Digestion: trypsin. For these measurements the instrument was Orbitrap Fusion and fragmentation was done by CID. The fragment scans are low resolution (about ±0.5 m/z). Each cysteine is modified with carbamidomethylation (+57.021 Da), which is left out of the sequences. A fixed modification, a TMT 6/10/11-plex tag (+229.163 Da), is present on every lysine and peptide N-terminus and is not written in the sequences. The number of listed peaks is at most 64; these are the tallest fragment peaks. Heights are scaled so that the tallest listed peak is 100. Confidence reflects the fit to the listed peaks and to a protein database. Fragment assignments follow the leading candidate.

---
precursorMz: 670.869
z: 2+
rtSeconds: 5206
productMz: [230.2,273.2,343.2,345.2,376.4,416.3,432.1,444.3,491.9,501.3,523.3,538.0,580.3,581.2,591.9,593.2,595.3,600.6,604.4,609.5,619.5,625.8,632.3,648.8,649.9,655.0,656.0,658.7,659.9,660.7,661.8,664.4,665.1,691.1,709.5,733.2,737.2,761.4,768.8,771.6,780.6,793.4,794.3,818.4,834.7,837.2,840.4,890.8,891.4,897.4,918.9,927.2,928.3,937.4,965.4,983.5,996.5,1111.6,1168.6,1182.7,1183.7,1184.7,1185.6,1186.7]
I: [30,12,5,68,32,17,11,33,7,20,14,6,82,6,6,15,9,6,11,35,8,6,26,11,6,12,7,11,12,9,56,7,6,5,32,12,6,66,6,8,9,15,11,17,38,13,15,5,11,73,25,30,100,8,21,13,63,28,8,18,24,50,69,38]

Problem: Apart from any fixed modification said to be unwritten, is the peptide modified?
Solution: The answer is no.

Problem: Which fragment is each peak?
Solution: b1 = 345.2; y1 = 376.4; a2 = 416.3; b2 = 444.3; b3 = 501.3; y2 = 523.3; y3 = 580.3; y3 13C = 581.2; b4 = 632.3; precursor-18^2 = 661.8; y4 = 709.5; b5 = 761.4; b6 = 818.4; y5 = 840.4; y6 = 897.4; b7 = 965.4; y7 = 996.5

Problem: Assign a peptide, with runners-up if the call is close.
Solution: DVGMEGFK - high, 99%

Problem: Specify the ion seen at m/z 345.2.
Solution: The m/z 345.2 peak is b1, meaning the first residue (D), charge 1+.

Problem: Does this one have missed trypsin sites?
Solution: No missed cleavages.